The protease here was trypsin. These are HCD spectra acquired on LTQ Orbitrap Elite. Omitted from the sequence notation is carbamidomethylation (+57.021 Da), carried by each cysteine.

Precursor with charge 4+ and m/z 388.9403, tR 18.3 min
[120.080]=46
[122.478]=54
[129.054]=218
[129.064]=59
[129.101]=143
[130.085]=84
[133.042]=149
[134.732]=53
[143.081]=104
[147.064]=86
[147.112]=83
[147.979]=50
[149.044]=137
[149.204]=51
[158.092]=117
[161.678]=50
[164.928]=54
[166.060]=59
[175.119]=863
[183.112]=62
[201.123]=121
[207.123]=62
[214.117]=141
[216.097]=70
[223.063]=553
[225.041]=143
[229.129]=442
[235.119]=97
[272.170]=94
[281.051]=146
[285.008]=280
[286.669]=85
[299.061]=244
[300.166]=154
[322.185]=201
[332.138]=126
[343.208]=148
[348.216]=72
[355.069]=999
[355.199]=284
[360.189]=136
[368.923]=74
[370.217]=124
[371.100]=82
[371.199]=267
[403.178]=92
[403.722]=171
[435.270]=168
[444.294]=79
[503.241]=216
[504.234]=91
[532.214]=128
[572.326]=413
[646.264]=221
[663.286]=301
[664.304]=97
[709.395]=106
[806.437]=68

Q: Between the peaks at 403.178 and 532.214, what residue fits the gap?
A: That is a gap of 129.036, so it matches glutamate (E) (residue mass 129.043).

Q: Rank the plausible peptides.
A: MRDENTPHHIFR
Assignment confidence: 0.99

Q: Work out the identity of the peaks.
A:
ion	m/z
y_1	175.12
y_2	322.19
y_3	435.27
y_4	572.33
y_4^2+	286.67
y_5	709.40
y_5^2+	355.20
y_6	806.44
y_6^2+	403.72
b_3	403.18
b_4	532.21
b_5	646.26
y_1-NH3	158.09
F immonium	120.08

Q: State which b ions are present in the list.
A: b3, b4 and b5.